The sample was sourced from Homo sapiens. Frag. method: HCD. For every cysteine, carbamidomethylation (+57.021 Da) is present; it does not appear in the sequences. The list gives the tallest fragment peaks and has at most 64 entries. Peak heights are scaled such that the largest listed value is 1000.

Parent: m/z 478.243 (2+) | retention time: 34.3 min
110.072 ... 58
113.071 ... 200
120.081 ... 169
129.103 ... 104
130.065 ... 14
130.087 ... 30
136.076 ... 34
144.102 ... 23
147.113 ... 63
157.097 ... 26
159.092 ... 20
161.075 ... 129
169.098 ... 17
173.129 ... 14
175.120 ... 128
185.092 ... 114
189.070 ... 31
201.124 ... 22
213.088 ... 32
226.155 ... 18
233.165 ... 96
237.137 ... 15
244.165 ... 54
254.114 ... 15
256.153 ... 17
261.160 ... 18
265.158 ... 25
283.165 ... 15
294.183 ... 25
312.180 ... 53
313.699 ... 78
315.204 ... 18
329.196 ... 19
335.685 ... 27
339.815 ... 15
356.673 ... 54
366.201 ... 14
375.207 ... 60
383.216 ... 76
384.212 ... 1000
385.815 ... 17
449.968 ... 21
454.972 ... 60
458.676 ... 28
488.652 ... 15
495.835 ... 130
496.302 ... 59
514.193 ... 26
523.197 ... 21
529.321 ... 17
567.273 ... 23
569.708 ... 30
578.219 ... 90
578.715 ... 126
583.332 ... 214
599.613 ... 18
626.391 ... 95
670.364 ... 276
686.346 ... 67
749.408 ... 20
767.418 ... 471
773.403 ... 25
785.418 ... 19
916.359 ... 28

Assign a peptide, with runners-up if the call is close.
GMPSSLAHR
Match probability: 0.99

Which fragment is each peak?
110.072: immonium H
157.097: internal PS-28
161.075: a2
173.129: internal SL-28
175.120: y1
185.092: internal PS
189.070: b2
201.124: internal SL
283.165: y5-18^2+
312.180: y2
335.685: y6^2+
375.207: y7-18^2+
383.216: y3
384.212: y7^2+
496.302: y4
583.332: y5
670.364: y6
749.408: y7-18
767.418: y7

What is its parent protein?
Pyrroline-5-carboxylate reductase 3 (PYCR3, Q53H96), residues 199 to 207.